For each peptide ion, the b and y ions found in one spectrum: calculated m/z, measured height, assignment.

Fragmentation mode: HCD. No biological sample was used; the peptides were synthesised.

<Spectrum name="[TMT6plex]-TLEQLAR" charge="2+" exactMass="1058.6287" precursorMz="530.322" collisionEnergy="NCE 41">
<mz>175.119 246.156 331.218 359.240 444.302 487.299 573.345 616.341 701.403 729.425 814.487</mz>
<intensity>95 11 30 5 35 31 89 12 100 20 25</intensity>
<ann>"y1" "y2" "b1" "y3" "b2" "y4" "b3" "y5" "b4" "y6" "b5"</ann>
</Spectrum>

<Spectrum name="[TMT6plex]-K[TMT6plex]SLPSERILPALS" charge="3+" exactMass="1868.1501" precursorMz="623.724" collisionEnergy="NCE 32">
<mz>106.050 219.134 294.218 337.734 387.224 394.276 442.802 486.318 500.308 587.428 628.890 674.460 685.432 741.974 769.493 787.544 790.500 826.019 882.561 985.568 1082.620 1195.704 1282.737</mz>
<intensity>12 19 13 31 16 100 3 6 1 3 10 4 12 30 6 6 12 96 13 3 45 3 3</intensity>
<ann>"y1" "y2" "b1(2+)" "b2(2+)" "y4" "b3(2+)" "b4(2+)" "b5(2+)" "y5" "b1" "b7(2+)" "b2" "b8(2+)" "b9(2+)" "y7" "b3" "b10(2+)" "b11(2+)" "b12(2+)" "y9" "y10" "y11" "y12"</ann>
</Spectrum>

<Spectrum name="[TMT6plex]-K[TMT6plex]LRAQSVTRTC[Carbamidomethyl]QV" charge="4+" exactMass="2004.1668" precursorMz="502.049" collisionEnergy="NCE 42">
<mz>118.086 246.145 286.209 294.218 309.888 350.760 352.574 381.585 406.175 414.608 428.810 448.291 464.329 500.324 534.007 571.874 587.350 621.408 630.037 671.932 764.372 863.440 950.472 1149.568</mz>
<intensity>62 10 38 40 8 38 29 38 10 35 17 44 100 29 21 54 67 46 17 48 37 19 19 8</intensity>
<ann>"y1" "y2" "b3(3+)" "b1(2+)" "b4(3+)" "b2(2+)" "b5(3+)" "b6(3+)" "y3" "b7(3+)" "b3(2+)" "b8(3+)" "b4(2+)" "b9(3+)" "b10(3+)" "b6(2+)" "b11(3+)" "b7(2+)" "b12(3+)" "b8(2+)" "y6" "y7" "y8" "y10"</ann>
</Spectrum>

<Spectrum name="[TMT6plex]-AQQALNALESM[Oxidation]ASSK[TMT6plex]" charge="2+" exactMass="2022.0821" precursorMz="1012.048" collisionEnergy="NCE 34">
<mz>301.207 376.276 429.266 463.308 550.340 557.324 621.377 628.362 741.446 768.412 855.489 926.526 984.487 1039.610 1097.571 1168.652 1255.684</mz>
<intensity>60 87 67 100 47 80 40 100 73 7 67 60 20 40 7 40 13</intensity>
<ann>"b1" "y1" "b2" "y2" "y3" "b3" "y4" "b4" "b5" "y5" "b6" "b7" "y7" "b8" "y8" "b9" "b10"</ann>
</Spectrum>

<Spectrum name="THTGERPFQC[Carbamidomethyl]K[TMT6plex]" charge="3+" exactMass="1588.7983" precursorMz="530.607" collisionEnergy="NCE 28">
<mz>239.114 340.162 532.797 536.306 597.319 625.829 676.353</mz>
<intensity>37 6 2 1 1 27 100</intensity>
<ann>"b2" "b3" "y6(2+)" "y2" "y7(2+)" "y8(2+)" "y9(2+)"</ann>
</Spectrum>

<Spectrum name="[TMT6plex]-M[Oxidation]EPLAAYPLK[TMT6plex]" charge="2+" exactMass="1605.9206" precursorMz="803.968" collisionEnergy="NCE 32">
<mz>376.276 377.206 489.360 506.248 551.347 586.413 603.301 716.385 749.476 787.422 820.513 858.459 891.550 1004.634 1021.523 1101.687 1230.729</mz>
<intensity>36 12 3 20 1 100 2 6 31 8 19 11 17 3 10 37 6</intensity>
<ann>"y1" "b1" "y2" "b2" "y8(2+)" "y3" "b3" "b4" "y4" "b5" "y5" "b6" "y6" "y7" "b7" "y8" "y9"</ann>
</Spectrum>

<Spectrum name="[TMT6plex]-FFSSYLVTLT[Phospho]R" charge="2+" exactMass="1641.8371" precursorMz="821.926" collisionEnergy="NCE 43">
<mz>175.119 377.239 524.307 611.339 698.371 861.434 974.518 1073.587</mz>
<intensity>100 88 33 33 78 87 59 20</intensity>
<ann>"y1" "b1" "b2" "b3" "b4" "b5" "b6" "b7"</ann>
</Spectrum>

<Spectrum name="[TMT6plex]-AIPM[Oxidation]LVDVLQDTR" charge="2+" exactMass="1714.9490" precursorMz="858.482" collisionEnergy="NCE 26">
<mz>175.119 276.167 301.207 391.194 414.291 519.252 632.336 651.840 658.380 708.382 731.405 771.464 846.432 870.532 945.500 985.559 1058.584 1084.627 1197.711 1302.672 1325.770 1415.756 1440.797 1541.845</mz>
<intensity>5 67 25 2 100 2 2 7 2 4 26 3 5 4 4 15 3 4 3 46 1 4 19 1</intensity>
<ann>"y1" "y2" "b1" "y3" "b2" "y4" "y5" "y11(2+)" "b4" "y12(2+)" "y6" "b5" "y7" "b6" "y8" "b7" "y9" "b8" "b9" "y11" "b10" "y12" "b11" "b12"</ann>
</Spectrum>

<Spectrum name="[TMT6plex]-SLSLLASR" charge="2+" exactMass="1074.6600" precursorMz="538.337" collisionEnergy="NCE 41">
<mz>175.119 262.151 317.202 333.188 430.286 446.272 517.318 559.356 630.402 646.388 743.486 759.472 814.524</mz>
<intensity>70 9 25 10 17 9 79 8 100 15 49 15 18</intensity>
<ann>"y1" "y2" "b1" "y3" "b2" "y4" "b3" "y5" "b4" "y6" "b5" "y7" "b6"</ann>
</Spectrum>

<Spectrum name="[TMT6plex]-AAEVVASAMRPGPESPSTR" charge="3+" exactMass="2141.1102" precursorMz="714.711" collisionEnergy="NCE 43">
<mz>175.119 276.167 301.207 363.199 372.244 387.193 460.251 464.230 501.287 542.281 547.283 600.355 608.339 643.320 676.326 685.377 686.836 699.424 722.354 770.461 771.888 773.379 798.424 821.422 830.400 841.940 857.493 885.944 921.462 927.453 933.983 984.507 1059.571</mz>
<intensity>54 8 34 2 26 4 23 6 84 4 47 100 14 2 4 4 2 49 4 25 6 11 20 10 16 7 16 4 6 79 2 8 5</intensity>
<ann>"y1" "y2" "b1" "y3" "b2" "y7(2+)" "y4" "y9(2+)" "b3" "y10(2+)" "y5" "b4" "b10(2+)" "y12(2+)" "y6" "b12(2+)" "y13(2+)" "b5" "y14(2+)" "b6" "y15(2+)" "y7" "b14(2+)" "y16(2+)" "y8" "b15(2+)" "b7" "y17(2+)" "y18(2+)" "y9" "b17(2+)" "b18(2+)" "b9"</ann>
</Spectrum>

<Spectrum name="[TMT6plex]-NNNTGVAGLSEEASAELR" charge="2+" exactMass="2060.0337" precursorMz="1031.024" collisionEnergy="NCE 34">
<mz>175.119 288.203 344.213 458.256 572.299 575.315 646.352 673.347 730.368 775.394 829.437 900.474 957.495 991.469 1070.579 1157.611 1161.575 1232.612 1388.702 1415.696 1489.749 1773.845</mz>
<intensity>61 100 42 36 32 14 45 31 35 29 59 50 26 36 30 10 39 47 26 11 12 9</intensity>
<ann>"y1" "y2" "b1" "b2" "b3" "y5" "y6" "b4" "b5" "y7" "b6" "b7" "b8" "y9" "b9" "b10" "y11" "y12" "y14" "b12" "y15" "b16"</ann>
</Spectrum>

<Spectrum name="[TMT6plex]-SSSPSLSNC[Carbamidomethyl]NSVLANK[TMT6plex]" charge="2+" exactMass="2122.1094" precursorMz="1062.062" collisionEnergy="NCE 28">
<mz>317.202 376.276 404.234 490.319 491.266 561.356 674.440 773.508 788.435 816.932 860.540 875.467 1248.657 1335.689 1449.684 1562.768 1632.858</mz>
<intensity>30 67 25 51 100 88 53 21 59 58 22 27 30 43 35 40 50</intensity>
<ann>"b1" "y1" "b2" "y2" "b3" "y3" "y4" "y5" "b6" "y13(2+)" "y6" "b7" "y9" "y10" "b12" "b13" "y13"</ann>
</Spectrum>

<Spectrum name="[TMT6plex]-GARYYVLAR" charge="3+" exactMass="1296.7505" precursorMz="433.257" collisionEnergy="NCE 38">
<mz>175.119 246.156 257.669 287.192 339.200 358.229 359.240 420.732 458.309 470.266 470.772 506.290 526.808 562.327 621.372 784.435 939.525 940.536</mz>
<intensity>100 18 43 7 10 21 56 36 63 49 20 6 41 20 30 28 8 3</intensity>
<ann>"y1" "y2" "b3(2+)" "b1" "b4(2+)" "b2" "y3" "b5(2+)" "y4" "b6(2+)" "y7(2+)" "y8(2+)" "b7(2+)" "b8(2+)" "y5" "y6" "b6" "y7"</ann>
</Spectrum>

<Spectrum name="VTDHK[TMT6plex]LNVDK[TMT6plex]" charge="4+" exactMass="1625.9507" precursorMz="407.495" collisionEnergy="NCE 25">
<mz>201.123 227.108 246.155 295.689 308.522 346.536 376.276 379.559 405.737 417.901 437.943 453.209 462.279 476.285 491.303 509.968 519.301 568.835 587.882 590.371 704.414 817.498</mz>
<intensity>3 2 3 2 1 12 77 2 20 2 5 2 21 9 82 45 100 11 3 10 5 2</intensity>
<ann>"b2" "b4(2+)" "y2(2+)" "y3(2+)" "b6(3+)" "b7(3+)" "y1" "b8(3+)" "b5(2+)" "b9(3+)" "y7(3+)" "b4" "b6(2+)" "y8(3+)" "y2" "y9(3+)" "b7(2+)" "b8(2+)" "y6(2+)" "y3" "y4" "y5"</ann>
</Spectrum>